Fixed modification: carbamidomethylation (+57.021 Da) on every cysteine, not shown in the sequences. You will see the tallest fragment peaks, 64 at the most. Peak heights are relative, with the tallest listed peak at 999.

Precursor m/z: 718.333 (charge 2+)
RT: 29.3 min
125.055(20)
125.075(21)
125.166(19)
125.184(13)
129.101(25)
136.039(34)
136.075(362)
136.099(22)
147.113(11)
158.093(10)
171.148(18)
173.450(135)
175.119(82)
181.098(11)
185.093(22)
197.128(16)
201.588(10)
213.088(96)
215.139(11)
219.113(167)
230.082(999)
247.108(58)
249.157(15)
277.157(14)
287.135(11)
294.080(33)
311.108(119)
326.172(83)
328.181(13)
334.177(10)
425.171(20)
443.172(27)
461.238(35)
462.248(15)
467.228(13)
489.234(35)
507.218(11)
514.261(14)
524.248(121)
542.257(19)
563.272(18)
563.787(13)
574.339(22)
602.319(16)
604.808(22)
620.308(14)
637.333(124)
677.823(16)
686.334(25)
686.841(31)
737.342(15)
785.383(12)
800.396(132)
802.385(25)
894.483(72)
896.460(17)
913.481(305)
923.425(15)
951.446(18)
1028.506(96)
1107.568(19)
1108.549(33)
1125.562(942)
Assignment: YM(+15.99)PDLYLGYER 0.99
Modified residues: oxidation on M2; Formula: C66H94N14O20S; Theoretical neutral mass: 1434.6490 Da; Intensity explained: 58%; Backbone bonds with an ion: 8 of 10; Protein: TolC family protein (HMPREF0397_1344, D5RDQ9); Taxon: Fusobacterium nucleatum; Measured neutral mass: 1434.651 Da; Residues the ladder does not order: Y1-M2, Y9-E10
Peak labels: 136.075 is immonium Y | 158.093 is y1-NH3+ | 175.119 is y1+ | 185.093 is internal PD-CO | 213.088 is internal PD | 247.108 is b2-CH4SO+ | 277.157 is internal LY | 287.135 is y2-NH3+ | 311.108 is b2+ | 326.172 is internal PDL | 334.177 is internal YLG | 467.228 is y3+ | 489.234 is internal PDLY | 507.218 is y4-NH3+ | 524.248 is y4+ | 602.319 is internal PDLYL | 620.308 is y5-NH3+ | 637.333 is y5+ | 686.334 is prec-CH4SO++ | 686.841 is prec-CH4SO++ iso1 | 800.396 is y6+ | 896.460 is y7-NH3+ | 913.481 is y7+ | 1028.506 is y8+ | 1125.562 is y9+

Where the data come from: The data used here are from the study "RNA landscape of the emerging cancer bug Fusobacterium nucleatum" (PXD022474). The sample analysed here came from Fusobacterium nucleatum subsp. nucleatum ATCC 23726. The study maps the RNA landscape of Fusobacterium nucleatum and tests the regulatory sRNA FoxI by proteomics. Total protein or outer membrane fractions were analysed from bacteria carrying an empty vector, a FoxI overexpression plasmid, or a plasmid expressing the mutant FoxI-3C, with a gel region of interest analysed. Proteins were subjected to digestion with trypsin. Acquisition details: instrument Orbitrap Fusion, fragmentation HCD.